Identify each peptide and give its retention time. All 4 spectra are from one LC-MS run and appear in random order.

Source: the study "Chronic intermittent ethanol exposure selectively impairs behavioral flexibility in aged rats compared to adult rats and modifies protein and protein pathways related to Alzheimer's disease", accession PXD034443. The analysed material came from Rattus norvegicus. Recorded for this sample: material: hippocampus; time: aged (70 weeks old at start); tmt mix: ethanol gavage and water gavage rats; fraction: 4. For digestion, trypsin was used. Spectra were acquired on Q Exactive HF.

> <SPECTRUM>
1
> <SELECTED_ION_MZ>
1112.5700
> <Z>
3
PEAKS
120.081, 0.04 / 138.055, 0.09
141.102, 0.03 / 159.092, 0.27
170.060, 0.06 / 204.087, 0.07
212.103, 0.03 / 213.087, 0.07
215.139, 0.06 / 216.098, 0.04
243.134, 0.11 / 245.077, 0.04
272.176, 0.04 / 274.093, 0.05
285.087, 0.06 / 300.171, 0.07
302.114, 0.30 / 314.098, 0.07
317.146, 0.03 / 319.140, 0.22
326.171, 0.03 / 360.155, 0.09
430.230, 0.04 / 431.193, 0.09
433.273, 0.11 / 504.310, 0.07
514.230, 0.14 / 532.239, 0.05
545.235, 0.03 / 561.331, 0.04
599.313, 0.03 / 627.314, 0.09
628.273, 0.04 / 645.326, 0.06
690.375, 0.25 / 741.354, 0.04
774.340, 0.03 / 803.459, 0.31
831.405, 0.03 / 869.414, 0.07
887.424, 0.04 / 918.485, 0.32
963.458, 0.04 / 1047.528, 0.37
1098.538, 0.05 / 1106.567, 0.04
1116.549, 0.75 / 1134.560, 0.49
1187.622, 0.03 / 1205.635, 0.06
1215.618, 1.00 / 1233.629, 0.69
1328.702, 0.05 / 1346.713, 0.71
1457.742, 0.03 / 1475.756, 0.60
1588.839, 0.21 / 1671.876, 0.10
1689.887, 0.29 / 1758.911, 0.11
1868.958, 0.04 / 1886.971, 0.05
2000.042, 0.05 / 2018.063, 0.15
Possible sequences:
- (tmtpro)-QAGELDESVLELTSQILGANPDFATLWN, almost certain
Fragment matches:
b9-18 1215.618
b8-18 1116.549
b10 1346.713
b9 1233.629
b11 1475.756
b8 1134.560
b7 1047.528
b6 918.485
b5 803.459
y2-17 302.114
b13 1689.887
immonium W 159.092
b4 690.375
y2 319.140
b12 1588.839
b16 2018.063
internal-EL 243.134
b14-18 1758.911
b1 433.273
b13-18 1671.876
internal-PDFA 431.193
internal-PDF 360.155
internal-PD 213.087
internal-LW 300.171
b2 504.310
internal-LT 215.139
internal-PDFATL 645.326
a9 1205.635
b15-18 1886.971
internal-PDFAT 532.239
b10-18 1328.702
b16-18 2000.042
parent-18^3+ 1106.567
y8 963.458
internal-DE 245.077
internal-SQ 216.098
internal-LTSQ 430.230
b3 561.331
immonium F 120.081
internal-LW-28 272.176
b11-18 1457.742
internal-TSQ 317.146
internal-NP 212.103
RT: 109.3 min

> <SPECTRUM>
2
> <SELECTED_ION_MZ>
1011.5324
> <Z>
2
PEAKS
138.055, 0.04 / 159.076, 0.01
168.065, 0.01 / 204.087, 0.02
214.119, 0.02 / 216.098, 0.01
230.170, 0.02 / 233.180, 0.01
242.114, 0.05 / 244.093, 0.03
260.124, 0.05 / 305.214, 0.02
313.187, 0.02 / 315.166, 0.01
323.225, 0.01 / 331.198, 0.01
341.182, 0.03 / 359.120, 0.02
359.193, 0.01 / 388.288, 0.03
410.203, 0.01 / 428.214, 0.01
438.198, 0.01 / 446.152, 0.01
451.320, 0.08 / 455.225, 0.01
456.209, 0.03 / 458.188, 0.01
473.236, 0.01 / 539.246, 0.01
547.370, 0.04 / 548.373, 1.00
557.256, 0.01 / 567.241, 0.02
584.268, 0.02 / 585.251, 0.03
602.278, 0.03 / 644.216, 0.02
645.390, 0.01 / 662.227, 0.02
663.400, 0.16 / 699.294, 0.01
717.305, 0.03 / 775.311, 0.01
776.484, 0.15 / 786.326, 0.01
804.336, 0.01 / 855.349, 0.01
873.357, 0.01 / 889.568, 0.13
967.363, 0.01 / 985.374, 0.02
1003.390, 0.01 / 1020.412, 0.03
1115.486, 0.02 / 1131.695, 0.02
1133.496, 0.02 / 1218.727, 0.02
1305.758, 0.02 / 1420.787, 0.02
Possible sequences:
- TGTVNEDSSEIILDPK(tmtpro), almost certain
Fragment matches:
y2 548.373
y3 663.400
y4 776.484
y5 889.568
y1 451.320
b3-18 242.114
b3 260.124
b4-18 341.182
b6-17 585.251
b10 1020.412
b5-17 456.209
b6 602.278
internal-NE 244.093
b7 717.305
y7 1131.695
intact tag 305.214
y8 1218.727
b11 1133.496
y9 1305.758
internal-NED 359.120
b11-18 1115.486
y10 1420.787
internal-VN 214.119
b6-18 584.268
b7-18 699.294
y3-18 645.390
internal-NEDS 446.152
internal-NE-28 216.098
b9-18 873.357
b5-18 455.225
b4 359.193
b8-18 786.326
b2 159.076
b8 804.336
internal-VNED 458.188
a4 331.198
internal-TVN 315.166
b5 473.236
b10-17 1003.390
RT: 63.3 min

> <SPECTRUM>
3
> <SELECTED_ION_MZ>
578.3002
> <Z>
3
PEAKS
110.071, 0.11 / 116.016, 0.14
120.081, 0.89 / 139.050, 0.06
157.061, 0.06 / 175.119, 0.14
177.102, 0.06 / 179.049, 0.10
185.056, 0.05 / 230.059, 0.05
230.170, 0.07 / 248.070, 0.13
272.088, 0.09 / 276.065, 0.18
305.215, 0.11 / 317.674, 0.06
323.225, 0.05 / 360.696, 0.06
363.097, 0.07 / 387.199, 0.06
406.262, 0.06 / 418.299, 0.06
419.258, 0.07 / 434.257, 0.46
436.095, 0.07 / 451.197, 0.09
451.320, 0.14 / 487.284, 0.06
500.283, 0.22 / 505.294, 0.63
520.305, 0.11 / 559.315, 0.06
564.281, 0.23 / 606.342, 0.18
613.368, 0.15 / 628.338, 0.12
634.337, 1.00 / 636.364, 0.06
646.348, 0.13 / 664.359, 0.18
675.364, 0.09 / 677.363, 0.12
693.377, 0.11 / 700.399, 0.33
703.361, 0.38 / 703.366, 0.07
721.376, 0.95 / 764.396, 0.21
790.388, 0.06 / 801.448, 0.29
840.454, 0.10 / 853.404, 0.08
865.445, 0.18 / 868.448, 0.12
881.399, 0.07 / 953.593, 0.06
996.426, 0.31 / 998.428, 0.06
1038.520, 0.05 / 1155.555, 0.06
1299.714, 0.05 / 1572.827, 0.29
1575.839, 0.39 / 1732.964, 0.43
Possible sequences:
- (tmtpro)-GGTGSGFTSLLM(ox)ER, almost certain
Fragment matches:
b6 721.376
immonium F 120.081
y6-64 700.399
y7-64 801.448
y4 564.281
y4-64 500.283
y6 764.396
b5 664.359
y7 865.445
y5-64 613.368
y1 175.119
b5-18 646.348
y5 677.363
b7 868.448
intact tag 305.215
b3 520.305
a7 840.454
y3 451.197
b2 419.258
b6-18 703.366
y3-64 387.199
b4-18 559.315
a5 636.364
b9-18 1038.520
RT: 68.3 min

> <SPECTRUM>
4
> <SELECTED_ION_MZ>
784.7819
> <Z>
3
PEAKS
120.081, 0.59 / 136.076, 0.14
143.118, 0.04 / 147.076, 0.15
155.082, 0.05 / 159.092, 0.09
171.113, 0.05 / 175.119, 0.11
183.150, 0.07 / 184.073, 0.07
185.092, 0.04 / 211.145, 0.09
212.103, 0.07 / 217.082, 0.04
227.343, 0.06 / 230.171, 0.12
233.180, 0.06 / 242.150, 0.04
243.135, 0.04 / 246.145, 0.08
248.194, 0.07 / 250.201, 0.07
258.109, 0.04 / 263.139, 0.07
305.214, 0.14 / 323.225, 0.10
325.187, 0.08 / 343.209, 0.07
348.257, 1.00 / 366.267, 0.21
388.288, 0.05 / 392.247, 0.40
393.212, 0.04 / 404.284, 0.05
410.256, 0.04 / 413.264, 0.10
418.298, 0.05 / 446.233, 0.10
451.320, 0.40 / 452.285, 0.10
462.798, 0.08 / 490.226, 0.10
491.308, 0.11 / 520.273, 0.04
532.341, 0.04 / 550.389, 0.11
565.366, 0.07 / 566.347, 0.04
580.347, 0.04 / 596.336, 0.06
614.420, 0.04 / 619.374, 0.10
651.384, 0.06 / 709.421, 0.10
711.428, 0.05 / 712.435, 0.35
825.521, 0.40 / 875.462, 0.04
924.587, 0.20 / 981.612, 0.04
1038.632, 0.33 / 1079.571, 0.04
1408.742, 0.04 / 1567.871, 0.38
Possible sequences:
- (tmtpro)-FLFLVGGFAEAPLLQQAVQ, almost certain
Fragment matches:
immonium F 120.081
b4 825.521
b3 712.435
b7 1038.632
b5 924.587
y1 147.076
intact tag 305.214
b1 452.285
y2 246.145
b2 565.366
internal-PLLQQA 651.384
b6 981.612
y10-17 1079.571
internal-PLLQQ 580.347
RT: 108.4 min